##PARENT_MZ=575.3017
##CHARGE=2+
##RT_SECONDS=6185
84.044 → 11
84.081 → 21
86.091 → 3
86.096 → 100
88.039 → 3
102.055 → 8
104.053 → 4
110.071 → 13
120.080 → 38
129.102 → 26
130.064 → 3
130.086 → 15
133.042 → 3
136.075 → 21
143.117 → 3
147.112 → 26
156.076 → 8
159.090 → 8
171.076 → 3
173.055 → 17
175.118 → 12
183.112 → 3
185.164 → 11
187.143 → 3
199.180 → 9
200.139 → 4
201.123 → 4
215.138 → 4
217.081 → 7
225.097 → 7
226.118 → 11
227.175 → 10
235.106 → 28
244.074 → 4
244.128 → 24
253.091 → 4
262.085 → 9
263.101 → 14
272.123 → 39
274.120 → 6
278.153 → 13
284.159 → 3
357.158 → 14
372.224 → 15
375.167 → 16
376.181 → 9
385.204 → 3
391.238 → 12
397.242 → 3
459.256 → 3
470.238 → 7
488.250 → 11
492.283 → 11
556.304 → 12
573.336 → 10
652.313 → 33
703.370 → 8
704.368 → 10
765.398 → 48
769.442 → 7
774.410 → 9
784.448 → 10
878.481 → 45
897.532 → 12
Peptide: DGVILC(+57.02)TLMK (0.99)
Mods: carbamidomethylation on C6 | Elemental formula: C49H88N12O15S2 | Share of listed intensity explained: 61% | Cleavages seen: 8 of 9 | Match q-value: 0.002 | Source protein: Transgelin (MEDL_50287, A0A8S3UAI8) | Location: 83-92 | Protein's organism: Mytilus edulis | Neutral mass: 1148.589 Da | Stretches of unproven order: D1-G2
What each peak is: y1 (147.112), y2 (278.153), y3 (391.238), y4 (492.283), y5 (652.313), y6 (765.398), y7 (878.481), b2 (173.055), b3 (272.123), b4 (385.204), y1-H2O (129.102), y1-NH3 (130.086), a1 (88.039), a3 (244.128), TL-CO internal (187.143), IL-CO internal (199.180), TL internal (215.138), IL internal (227.175), C(+57.02)T-H2O internal (244.074), C(+57.02)T internal (262.085), LC(+57.02) internal (274.120), LC(+57.02)T-H2O internal (357.158), LC(+57.02)T internal (375.167), ILC(+57.02)T internal (488.250), imm. K-NH3 (84.081), imm. L/I (86.096), imm. M (104.053), imm. C(cam) (133.042)

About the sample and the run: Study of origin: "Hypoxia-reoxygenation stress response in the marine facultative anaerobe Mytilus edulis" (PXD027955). Sample: Mytilus edulis. Recorded for this sample: material: digestive gland mitochondria; extract: phosphoprotein enrichment; treatment: hypoxia-reoxygenation (10 min anoxia, 15 min reoxygenation). Digested with trypsin. The mass spectrometer used for acquisition was Q Exactive.